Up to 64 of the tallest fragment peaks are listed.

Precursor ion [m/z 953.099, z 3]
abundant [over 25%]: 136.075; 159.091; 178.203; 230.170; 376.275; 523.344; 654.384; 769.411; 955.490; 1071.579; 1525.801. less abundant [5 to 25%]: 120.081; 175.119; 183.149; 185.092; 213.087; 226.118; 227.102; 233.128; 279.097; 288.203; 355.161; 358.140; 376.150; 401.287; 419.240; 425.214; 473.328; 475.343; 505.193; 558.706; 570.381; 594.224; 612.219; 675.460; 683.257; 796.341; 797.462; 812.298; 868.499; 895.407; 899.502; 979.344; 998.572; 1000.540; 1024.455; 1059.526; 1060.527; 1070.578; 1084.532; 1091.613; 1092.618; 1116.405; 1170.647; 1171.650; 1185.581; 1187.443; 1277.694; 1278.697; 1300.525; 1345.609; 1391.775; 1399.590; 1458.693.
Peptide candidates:
#1 DPYEAC(cam)DGAHALVIC(cam)TEWDMFK(tmt)	99%
Formula: C123[13C]4H186N29[15N]O39S3
Calculated monoisotopic mass: 2856.2760 Da
Backbone bonds with an ion: 16 of 21
Source protein: UDP-glucose 6-dehydrogenase (Ugdh, O70475)
Measured neutral mass: 2856.275 Da
Order taken from the database: D1-P2, A5-A9
Peaks accounted for:
* 376.275 = y1
* 523.344 = y2
* 654.384 = y3
* 769.411 = y4
* 955.490 = y5
* 1084.532 = y6
* 1185.581 = y7
* 1345.609 = y8
* 1458.693 = y9
* 213.087 = b2
* 376.150 = b3
* 505.193 = b4
* 979.344 = b9
* 1116.405 = b10
* 558.706 = b10^2+
* 1187.443 = b11
* 594.224 = b11^2+
* 1300.525 = b12
* 1399.590 = b13
* 358.140 = b3-H2O
* 185.092 = a2
* 120.081 = F immonium
* 136.075 = Y immonium
* 159.091 = W immonium
* 230.170 = tag ion

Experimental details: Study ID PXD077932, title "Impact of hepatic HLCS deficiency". The analysed material came from Mus musculus. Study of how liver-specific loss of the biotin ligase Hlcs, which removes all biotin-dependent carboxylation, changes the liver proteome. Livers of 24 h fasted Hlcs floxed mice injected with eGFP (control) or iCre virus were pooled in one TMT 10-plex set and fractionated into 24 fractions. Sample details: run type: fraction series; material: liver; genotype: Hlcs floxed; time: 24 h fasted; tmt mix: eGFP-injected control and iCre-injected Hlcs liver knockout; fraction: 14. The digestion used trypsin. Instrument: Orbitrap Fusion Lumos (fragmentation by HCD).